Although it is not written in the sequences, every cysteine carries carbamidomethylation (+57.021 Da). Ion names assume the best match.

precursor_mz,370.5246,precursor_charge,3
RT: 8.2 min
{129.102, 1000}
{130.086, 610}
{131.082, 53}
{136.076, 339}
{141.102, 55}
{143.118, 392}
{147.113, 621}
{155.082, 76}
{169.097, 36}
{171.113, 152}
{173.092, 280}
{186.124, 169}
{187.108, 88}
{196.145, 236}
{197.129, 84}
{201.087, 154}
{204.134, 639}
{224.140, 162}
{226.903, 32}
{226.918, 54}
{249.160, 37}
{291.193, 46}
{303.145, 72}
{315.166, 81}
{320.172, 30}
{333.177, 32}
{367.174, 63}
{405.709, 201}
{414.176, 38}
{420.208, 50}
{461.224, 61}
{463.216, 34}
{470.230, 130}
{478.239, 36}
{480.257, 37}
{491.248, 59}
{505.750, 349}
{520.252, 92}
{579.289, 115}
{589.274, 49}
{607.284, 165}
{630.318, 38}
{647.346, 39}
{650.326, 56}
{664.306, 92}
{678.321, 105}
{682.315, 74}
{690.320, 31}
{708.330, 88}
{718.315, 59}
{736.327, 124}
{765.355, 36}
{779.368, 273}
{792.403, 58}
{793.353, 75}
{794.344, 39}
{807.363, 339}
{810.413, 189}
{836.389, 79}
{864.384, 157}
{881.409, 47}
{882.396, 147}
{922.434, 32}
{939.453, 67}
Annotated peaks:
mz,ion
129.10,y1-H2O
130.09,y1-NH3
136.08,immonium Y
143.12,a2
147.11,y1
171.11,b2
173.09,int(AE-CO)
186.12,y2-H2O
187.11,y2-NH3
201.09,int(AE)
204.13,y2
315.17,y3-H2O
320.17,int(YR)
333.18,y3
405.71,y7²⁺
420.21,y4
461.22,y8-H2O²⁺
463.22,b4
470.23,y8²⁺
478.24,int(YRAS)
491.25,y5
505.75,y9²⁺
520.25,int(AEYR)
630.32,y6-NH3
647.35,y6
792.40,y7-H2O
810.41,y7
922.43,y8-NH3
939.45,y8
Putative IDs:
1. VAEYRASEGK | very strong, 99%
Mods: none
Precursor error: +0.6 ppm
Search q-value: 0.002
Residues the ladder does not order: none

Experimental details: Enzymatic digestion was performed using trypsin. Precursors were fragmented using HCD; instrument: Orbitrap Exploris 480.